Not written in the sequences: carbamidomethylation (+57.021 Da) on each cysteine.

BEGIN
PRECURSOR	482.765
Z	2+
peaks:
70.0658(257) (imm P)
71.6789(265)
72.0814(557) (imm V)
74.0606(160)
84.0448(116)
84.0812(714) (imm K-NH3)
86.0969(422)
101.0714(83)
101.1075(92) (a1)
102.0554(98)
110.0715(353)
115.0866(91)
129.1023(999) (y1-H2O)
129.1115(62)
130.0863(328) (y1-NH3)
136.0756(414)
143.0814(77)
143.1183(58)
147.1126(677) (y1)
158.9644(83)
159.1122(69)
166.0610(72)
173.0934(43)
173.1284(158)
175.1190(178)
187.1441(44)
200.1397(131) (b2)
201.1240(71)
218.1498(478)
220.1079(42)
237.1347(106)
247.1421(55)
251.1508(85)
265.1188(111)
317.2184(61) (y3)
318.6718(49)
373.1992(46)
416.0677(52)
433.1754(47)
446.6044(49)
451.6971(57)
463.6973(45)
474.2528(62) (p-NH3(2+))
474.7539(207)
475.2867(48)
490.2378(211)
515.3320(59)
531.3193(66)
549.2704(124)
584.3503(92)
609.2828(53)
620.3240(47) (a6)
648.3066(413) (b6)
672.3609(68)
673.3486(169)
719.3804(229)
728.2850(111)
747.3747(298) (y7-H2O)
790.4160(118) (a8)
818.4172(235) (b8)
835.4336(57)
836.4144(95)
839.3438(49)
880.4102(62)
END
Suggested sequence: KAPT(+79.97)AVAVK (75%); or RAFDSAVAK (15%); or KAPT(+79.97)AVVAK (5%)

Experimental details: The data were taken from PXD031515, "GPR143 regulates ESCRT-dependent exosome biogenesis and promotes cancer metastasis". Taxonomy: Homo sapiens. Measured on Q Exactive.